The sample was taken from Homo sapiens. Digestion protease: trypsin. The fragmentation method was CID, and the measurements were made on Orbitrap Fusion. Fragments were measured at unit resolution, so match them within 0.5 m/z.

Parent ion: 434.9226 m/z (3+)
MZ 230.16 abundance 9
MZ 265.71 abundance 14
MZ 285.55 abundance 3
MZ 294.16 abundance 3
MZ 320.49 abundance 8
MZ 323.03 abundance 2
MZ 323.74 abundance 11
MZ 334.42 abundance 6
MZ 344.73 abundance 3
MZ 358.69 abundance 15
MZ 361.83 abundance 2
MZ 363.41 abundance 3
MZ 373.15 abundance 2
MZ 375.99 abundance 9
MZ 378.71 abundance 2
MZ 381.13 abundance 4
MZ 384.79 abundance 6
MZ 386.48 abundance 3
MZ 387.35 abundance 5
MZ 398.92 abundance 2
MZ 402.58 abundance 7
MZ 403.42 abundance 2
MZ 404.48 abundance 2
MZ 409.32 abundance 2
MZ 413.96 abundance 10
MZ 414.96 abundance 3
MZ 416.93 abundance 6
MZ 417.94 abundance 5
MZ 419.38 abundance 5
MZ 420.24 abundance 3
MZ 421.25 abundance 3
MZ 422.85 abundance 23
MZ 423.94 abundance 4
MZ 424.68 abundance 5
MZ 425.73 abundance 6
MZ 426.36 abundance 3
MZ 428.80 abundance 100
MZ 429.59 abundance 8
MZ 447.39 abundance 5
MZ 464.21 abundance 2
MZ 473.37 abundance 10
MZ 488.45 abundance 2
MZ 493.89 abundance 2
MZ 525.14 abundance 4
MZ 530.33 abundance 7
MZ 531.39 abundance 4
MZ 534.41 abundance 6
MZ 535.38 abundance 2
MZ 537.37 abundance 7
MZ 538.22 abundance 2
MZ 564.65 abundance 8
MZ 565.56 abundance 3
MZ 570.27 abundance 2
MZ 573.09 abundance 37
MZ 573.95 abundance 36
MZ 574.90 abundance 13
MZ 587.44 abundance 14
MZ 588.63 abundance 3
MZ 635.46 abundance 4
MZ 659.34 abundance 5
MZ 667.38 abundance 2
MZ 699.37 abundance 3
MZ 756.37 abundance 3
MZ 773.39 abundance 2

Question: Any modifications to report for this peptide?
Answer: Yes. To be listed: a TMT 6/10/11-plex tag on the N-terminus and a TMT 6/10/11-plex tag on K9.

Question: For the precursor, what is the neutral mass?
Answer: Using (m/z − 1.00728) × 3, the mass is 1301.746 Da.

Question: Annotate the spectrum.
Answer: [(375.99, "y1"), (323.74, "y8-H2O(3+)"), (265.71, "b3(2+) or y3(2+)"), (358.69, "y5(2+) or b5(2+)"), (587.44, "y4 or b4"), (428.80, "parent-H2O(3+)")]

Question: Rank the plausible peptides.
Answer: (+229.16)-SGRGEGPGK(+229.16) [95%]

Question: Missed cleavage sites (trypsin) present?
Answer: Missed cleavages: 1; C-terminal to R3.

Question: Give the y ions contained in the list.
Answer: y1.